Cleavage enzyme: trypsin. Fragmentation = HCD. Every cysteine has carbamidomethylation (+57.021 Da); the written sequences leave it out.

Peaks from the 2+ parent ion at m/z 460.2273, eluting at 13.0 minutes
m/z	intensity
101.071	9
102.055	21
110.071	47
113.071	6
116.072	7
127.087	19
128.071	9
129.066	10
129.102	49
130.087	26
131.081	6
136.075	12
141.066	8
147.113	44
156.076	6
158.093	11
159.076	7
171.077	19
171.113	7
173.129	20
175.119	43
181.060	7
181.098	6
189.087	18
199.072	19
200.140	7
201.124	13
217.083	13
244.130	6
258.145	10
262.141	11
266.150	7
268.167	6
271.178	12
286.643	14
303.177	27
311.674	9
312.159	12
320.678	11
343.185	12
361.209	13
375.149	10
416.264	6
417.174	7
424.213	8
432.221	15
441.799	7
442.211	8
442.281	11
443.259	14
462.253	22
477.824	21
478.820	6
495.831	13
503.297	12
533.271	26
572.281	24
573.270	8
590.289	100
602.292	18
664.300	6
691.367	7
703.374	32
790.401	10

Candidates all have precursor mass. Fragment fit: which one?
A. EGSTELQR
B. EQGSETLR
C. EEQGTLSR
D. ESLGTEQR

ESLGTEQR, choice D. Ion matches (b and y): 5 for A, 2 for B, 2 for C and 8 for D.

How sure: very strong
Peak labels:
175.12	y1
303.18	y2
432.22	y3
533.27	y4
590.29	y5
703.37	y6
790.40	y7
217.08	b2
158.09	y1-NH3
572.28	y5-H2O
573.27	y5-NH3
286.64	y5-H2O²⁺
343.19	y6-H2O²⁺
199.07	b2-H2O
312.16	b3-H2O
102.06	a1
189.09	a2
131.08	GT-CO internal
141.07	GT-H2O internal
159.08	GT internal
171.11	LG internal
173.13	SL-CO internal
201.12	SL internal
258.15	SLG internal
101.07	immonium Q